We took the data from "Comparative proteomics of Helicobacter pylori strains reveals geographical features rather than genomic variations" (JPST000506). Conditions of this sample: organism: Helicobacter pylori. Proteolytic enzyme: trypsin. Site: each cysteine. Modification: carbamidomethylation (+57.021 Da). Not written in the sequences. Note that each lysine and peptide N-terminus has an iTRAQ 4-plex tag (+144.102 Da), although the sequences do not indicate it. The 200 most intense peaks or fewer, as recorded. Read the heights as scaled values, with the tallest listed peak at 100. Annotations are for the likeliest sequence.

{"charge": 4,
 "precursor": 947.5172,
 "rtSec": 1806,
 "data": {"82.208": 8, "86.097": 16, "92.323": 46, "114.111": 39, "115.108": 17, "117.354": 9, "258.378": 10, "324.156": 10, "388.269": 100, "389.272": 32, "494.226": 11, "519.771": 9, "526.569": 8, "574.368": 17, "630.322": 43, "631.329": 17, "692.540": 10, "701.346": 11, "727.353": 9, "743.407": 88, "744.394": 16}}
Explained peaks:
- 388.269: y2 +PK
- 574.368: y4 +SV
- 630.322: b5
- 743.407: b6 +L
- 324.156: internal-PPE
- 86.097: imm(L/I)
- 114.111: tag reporter
- 115.108: tag reporter
- 389.272: y2 isotope
- 631.329: b5 isotope
Suggested sequence: GGEELLPPESTPIPANLSQNLEAAAATQVAVSVPK (confidence 0.60)
Neutral mass: 3786.040 Da